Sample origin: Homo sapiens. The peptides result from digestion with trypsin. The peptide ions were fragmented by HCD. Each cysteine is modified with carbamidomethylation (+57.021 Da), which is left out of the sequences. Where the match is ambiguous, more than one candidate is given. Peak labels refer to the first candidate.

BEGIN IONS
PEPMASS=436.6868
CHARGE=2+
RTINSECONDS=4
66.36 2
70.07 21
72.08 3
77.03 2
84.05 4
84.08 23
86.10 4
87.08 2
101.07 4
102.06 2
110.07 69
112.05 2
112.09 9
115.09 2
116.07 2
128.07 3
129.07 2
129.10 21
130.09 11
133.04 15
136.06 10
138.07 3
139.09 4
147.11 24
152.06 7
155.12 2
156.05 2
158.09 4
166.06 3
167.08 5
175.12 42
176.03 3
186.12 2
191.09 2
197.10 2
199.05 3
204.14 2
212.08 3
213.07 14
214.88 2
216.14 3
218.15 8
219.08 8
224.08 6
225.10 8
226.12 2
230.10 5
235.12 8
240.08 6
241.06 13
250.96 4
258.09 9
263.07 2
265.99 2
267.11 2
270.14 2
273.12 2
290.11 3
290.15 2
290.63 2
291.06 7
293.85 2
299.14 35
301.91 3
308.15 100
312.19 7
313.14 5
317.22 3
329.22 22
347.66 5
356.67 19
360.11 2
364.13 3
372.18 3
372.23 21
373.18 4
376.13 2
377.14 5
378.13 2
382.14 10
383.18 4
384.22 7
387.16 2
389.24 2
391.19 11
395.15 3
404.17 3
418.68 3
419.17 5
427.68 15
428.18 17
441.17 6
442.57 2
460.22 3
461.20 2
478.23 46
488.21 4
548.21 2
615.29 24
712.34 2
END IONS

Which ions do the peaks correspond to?
| m/z | ion |
|---|---|
| 175.12 | y1 |
| 290.15 | y2 |
| 391.19 | y3 |
| 478.23 | y4 |
| 615.29 | y5 |
| 308.15 | y5 2+ |
| 712.34 | y6 |
| 356.67 | y6 2+ |
| 258.09 | b2 |
| 395.15 | b3 |
| 158.09 | y1-NH3 |
| 273.12 | y2-NH3 |
| 373.18 | y3-H2O |
| 460.22 | y4-H2O |
| 461.20 | y4-NH3 |
| 299.14 | y5-H2O 2+ |
| 347.66 | y6-H2O 2+ |
| 240.08 | b2-H2O |
| 377.14 | b3-H2O |
| 133.04 | a1 |
| 230.10 | a2 |
| 427.68 | prec-H2O 2+ |
| 428.18 | prec-NH3 2+ |
| 197.10 | int HS-CO |
| 225.10 | int HS |
| 235.12 | int PH |
| 441.17 | int HSTD |
| 70.07 | immonium P |
| 110.07 | immonium H |
| 112.09 | immonium R-NH3 |

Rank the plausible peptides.
1. CPHSTDR | high, 99%

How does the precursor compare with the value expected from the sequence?
Calculated m/z 436.6876 implies an error of -1.8 ppm.

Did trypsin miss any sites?
The peptide contains none.

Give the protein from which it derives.
Heterogeneous nuclear ribonucleoprotein K (HNRNPK, P61978), residues 185 to 191.

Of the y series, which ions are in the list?
y1, y2, y3, y4, y5 and y6.